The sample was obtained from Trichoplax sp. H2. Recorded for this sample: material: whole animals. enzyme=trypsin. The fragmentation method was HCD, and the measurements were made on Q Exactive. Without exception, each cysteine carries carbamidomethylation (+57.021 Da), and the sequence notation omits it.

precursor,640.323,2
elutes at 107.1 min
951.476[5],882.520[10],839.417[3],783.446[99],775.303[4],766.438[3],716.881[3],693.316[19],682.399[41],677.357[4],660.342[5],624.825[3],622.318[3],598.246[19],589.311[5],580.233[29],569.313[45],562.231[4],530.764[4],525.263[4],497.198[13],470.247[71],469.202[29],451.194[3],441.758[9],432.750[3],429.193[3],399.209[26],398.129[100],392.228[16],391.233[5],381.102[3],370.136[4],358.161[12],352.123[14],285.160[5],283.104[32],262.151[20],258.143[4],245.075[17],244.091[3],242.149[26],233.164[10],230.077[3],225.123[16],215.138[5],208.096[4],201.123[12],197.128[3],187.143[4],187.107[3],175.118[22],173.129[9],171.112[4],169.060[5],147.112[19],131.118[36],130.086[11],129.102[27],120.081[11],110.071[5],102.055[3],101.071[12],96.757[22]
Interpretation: (-17.03)-QGNDVTLVAHSR
Estimated confidence: near certain
PTMs: cyclisation to pyroglutamate on the N-terminus
Calculated mass: 1278.6317 Da
Explained intensity: 68%
Bond coverage: 10 of 11
Order not shown by the fragments: Q1-G2
Ions assigned: 101.07 imm Q, 110.07 imm H, 169.06 b(2), 171.11 int(VA), 173.13 int(VT-CO), 175.12 y(1), 187.14 int(TL-CO), 197.13 int(TL-H2O), 201.12 int(VT), 215.14 int(TL), 230.08 int(ND), 262.15 y(2), 283.10 b(3), 370.14 a(4), 381.10 b(4)-NH3, 392.23 y(7)++, 398.13 b(4), 399.21 y(3), 441.76 y(8)++, 469.20 a(5), 470.25 y(4), 497.20 b(5), 569.31 y(5), 580.23 b(6)-H2O, 598.25 b(6), 682.40 y(6), 693.32 b(7)-H2O, 783.45 y(7), 882.52 y(8)